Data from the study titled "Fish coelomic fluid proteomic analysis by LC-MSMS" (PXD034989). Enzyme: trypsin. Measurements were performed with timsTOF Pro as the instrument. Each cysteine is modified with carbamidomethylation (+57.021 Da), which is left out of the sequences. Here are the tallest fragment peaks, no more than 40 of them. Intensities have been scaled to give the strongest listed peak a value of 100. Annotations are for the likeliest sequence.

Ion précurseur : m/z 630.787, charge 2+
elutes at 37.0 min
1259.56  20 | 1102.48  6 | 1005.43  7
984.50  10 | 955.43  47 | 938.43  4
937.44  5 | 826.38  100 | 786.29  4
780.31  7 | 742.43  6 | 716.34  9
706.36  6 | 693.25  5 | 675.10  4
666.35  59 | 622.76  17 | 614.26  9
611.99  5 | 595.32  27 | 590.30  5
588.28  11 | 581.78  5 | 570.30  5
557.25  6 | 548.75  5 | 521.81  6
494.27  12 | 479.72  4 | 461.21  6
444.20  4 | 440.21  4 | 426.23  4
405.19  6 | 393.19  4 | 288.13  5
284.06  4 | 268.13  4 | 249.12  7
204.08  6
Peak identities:
y4	494.27
y5 +T	595.32
y6 +A	666.35
y7 +C	826.38
y8 +E	955.43
b3-H2O	288.13
Top hit: ASFECATGYVR
P(correct): 99%
Alternatives: nothing close
Monoisotopic mass: 1259.5605 Da | Intensity explained: 53% | Bonds covered: 5 of 10 | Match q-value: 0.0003 | Source protein: Complement receptor type 2-like (LOC115167981, A0A674AWI6) | Position in protein: 56-66 | Neutral mass: 1259.559 Da